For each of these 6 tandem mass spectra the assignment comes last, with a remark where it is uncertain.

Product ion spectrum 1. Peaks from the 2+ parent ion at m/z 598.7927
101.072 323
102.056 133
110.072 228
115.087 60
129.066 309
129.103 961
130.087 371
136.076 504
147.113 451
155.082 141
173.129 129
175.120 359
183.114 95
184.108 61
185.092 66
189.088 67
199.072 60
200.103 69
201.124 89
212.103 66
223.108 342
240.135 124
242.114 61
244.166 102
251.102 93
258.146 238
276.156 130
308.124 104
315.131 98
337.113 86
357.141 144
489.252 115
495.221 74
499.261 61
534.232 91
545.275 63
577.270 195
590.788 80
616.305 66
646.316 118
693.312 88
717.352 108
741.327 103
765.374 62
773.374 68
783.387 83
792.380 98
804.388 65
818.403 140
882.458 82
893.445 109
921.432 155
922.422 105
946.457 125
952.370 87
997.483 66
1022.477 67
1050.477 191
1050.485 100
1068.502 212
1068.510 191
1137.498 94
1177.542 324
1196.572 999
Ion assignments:
ion	m/z
a2	101.07
immonium E	102.06
b2	129.07
y1-H2O	129.10
y1-NH3	130.09
y1	147.11
b3	200.10
y2-H2O	258.15
y2	276.16
b4	315.13
b7	693.31
y6-H2O	765.37
y6	783.39
b8	792.38
y7	882.46
b9	921.43
y8	997.48
a10	1022.48
b10	1050.48
y9	1068.51
parent	1196.57
Sequence: GAADVEKVEEK with a sodium ion in place of a proton (+21.982 Da) (unlocalised) 0.90
Taxon: Homo sapiens
Measured neutral mass: 1195.571 Da

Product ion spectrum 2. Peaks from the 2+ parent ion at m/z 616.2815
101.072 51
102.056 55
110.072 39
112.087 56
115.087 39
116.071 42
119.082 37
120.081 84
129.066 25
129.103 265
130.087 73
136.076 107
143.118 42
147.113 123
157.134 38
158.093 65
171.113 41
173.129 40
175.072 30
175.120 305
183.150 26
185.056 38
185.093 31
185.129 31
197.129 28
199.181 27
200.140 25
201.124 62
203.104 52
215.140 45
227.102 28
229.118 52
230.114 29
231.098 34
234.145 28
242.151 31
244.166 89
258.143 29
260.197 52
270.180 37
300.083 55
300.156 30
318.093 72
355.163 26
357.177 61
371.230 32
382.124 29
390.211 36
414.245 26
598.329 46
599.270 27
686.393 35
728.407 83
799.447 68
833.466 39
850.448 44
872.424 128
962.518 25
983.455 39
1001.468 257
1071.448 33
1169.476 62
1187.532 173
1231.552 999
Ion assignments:
ion	m/z
immonium E	102.06
immonium R-NH3	112.09
immonium Y	136.08
y1-NH3	158.09
y1	175.12
a2	203.10
b2	231.10
b3	382.12
y8	850.45
y9-H2O	983.46
y9	1001.47
Sequence: TEEGPTLSYGR with a sodium ion in place of a proton (+21.982 Da) (unlocalised) 0.30
Measured neutral mass: 1230.548 Da

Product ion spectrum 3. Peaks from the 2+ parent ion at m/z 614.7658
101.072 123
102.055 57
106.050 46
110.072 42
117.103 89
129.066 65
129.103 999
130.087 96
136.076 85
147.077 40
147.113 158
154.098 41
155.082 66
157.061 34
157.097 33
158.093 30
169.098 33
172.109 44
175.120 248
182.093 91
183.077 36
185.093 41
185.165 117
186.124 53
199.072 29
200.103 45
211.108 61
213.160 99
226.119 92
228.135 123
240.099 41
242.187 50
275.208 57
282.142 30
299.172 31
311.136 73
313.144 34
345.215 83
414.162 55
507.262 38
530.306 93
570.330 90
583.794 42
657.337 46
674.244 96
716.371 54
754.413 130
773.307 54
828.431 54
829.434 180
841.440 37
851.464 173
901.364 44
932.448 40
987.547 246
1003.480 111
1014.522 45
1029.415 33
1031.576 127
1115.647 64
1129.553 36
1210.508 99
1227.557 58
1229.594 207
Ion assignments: none
Sequence: no peptide assigned
Measured neutral mass: 1227.517 Da

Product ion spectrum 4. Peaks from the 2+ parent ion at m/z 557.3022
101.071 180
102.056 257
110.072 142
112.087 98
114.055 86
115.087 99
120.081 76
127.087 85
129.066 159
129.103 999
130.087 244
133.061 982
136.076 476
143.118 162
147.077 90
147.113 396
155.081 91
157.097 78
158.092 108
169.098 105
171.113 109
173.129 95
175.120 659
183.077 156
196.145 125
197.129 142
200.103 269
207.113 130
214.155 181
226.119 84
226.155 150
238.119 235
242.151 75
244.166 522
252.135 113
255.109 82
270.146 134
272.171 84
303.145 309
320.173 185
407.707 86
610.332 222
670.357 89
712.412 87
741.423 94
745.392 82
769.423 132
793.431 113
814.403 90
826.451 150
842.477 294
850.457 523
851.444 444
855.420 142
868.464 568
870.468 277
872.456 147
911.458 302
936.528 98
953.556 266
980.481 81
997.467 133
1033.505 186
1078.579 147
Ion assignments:
ion	m/z
a1	101.07
immonium R-NH3	112.09
y1	133.06
internal-AAG	200.10
a2	214.16
b2	242.15
b8-H2O	793.43
b9-H2O	850.46
b9-NH3	851.44
y9-NH3	855.42
b9	868.46
y9	872.46
Sequence: QISRPSAAGIN 0.40
Measured neutral mass: 1112.590 Da

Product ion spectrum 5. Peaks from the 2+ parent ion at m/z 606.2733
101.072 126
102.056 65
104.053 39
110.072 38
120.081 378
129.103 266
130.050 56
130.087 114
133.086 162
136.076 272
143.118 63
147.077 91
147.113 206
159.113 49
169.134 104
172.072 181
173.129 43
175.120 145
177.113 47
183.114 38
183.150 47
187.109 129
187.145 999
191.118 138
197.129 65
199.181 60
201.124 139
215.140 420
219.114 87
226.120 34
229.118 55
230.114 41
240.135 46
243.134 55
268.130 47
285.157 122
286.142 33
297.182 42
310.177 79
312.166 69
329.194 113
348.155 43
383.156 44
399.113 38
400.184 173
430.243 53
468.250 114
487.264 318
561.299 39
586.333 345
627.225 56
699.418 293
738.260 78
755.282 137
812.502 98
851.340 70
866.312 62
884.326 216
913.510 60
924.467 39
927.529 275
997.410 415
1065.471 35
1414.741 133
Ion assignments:
ion	m/z
immonium Q	101.07
immonium E	102.06
y1-NH3	130.05
y1	147.08
a2	187.15
b2-H2O	197.13
b2	215.14
y3	399.11
y5	627.23
y6-NH3	738.26
y6	755.28
y7-H2O	866.31
y7	884.33
y8	997.41
b9	1065.47
Sequence: TLLEQLDDDQ with a sodium ion in place of a proton (+21.982 Da) (unlocalised) 0.90
Taxon: Homo sapiens
Measured neutral mass: 1210.532 Da

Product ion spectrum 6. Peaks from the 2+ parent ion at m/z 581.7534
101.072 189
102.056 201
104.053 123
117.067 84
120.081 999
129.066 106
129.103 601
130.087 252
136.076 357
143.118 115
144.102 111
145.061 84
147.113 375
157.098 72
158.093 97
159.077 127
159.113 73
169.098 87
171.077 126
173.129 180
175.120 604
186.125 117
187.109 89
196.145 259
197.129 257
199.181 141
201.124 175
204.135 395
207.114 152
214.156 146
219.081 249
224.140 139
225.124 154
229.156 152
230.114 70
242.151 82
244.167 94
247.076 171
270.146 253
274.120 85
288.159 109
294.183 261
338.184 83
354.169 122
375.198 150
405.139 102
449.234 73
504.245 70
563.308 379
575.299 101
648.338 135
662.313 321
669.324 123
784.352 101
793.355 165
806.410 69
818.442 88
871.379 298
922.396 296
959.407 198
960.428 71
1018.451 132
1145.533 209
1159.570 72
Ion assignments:
ion	m/z
a2	117.07
immonium F	120.08
y1-H2O	129.10
y1-NH3	130.09
b2	145.06
y1	147.11
y2-H2O	186.13
y2-NH3	187.11
y2	204.14
b3-H2O	274.12
y7	669.32
y8	784.35
y9	871.38
y10	1018.45
Sequence: GSFSDTGLGDGK and a sodium ion in place of a proton (+21.982 Da), position not fixed by the fragments 0.90
Taxon: Homo sapiens
Measured neutral mass: 1161.492 Da

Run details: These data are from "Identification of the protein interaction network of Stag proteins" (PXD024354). The sample analysed here came from Homo sapiens. Cleaved with trypsin. The data come from Q Exactive. Where isotope peaks gave a fragment's charge, it was converted to its singly charged m/z.